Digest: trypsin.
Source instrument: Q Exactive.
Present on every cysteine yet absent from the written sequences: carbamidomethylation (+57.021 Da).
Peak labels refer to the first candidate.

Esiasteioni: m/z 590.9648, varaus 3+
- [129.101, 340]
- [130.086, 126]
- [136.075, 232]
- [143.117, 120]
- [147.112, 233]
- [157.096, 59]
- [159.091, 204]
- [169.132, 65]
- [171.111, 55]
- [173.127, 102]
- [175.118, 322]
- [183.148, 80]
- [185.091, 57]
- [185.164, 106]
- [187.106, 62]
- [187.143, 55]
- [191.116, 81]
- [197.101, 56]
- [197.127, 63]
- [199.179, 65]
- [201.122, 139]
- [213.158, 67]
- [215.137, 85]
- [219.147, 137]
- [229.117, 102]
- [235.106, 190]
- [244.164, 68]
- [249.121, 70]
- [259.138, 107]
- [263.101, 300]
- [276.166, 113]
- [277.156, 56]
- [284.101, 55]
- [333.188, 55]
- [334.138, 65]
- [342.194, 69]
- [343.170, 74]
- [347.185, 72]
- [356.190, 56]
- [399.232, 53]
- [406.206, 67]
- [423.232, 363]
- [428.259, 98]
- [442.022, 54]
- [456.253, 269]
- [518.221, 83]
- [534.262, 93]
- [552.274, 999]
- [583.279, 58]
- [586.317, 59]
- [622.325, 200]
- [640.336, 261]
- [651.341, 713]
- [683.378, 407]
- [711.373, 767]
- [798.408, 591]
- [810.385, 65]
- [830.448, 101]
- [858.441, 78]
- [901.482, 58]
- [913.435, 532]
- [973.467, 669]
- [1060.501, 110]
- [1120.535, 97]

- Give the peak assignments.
  157.096 is int(PS-CO), 175.118 is y1, 185.091 is int(PS), 197.101 is b2-NH3, 201.122 is int(VE-CO), 229.117 is int(VE), 235.106 is int(FD-CO), 249.121 is int(FT), 259.138 is y2-NH3, 263.101 is int(FD), 276.166 is y2, 277.156 is b5++, 334.138 is int(AFD), 343.170 is b3, 347.185 is b7-H2O++, 356.190 is b7++, 399.232 is int(REL), 406.206 is y3-NH3, 423.232 is y3, 428.259 is a4, 456.253 is b4, 518.221 is int(PSAFD), 534.262 is y4-H2O, 552.274 is y4, 622.325 is b6-H2O, 640.336 is b6, 651.341 is y5, 683.378 is a7, 711.373 is b7, 798.408 is y6, 830.448 is a8, 858.441 is b8, 913.435 is y7, 973.467 is b9, 1060.501 is y8, 1120.535 is b10

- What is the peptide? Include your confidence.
  GRELPSAFDFVEFTR (confidence 99%)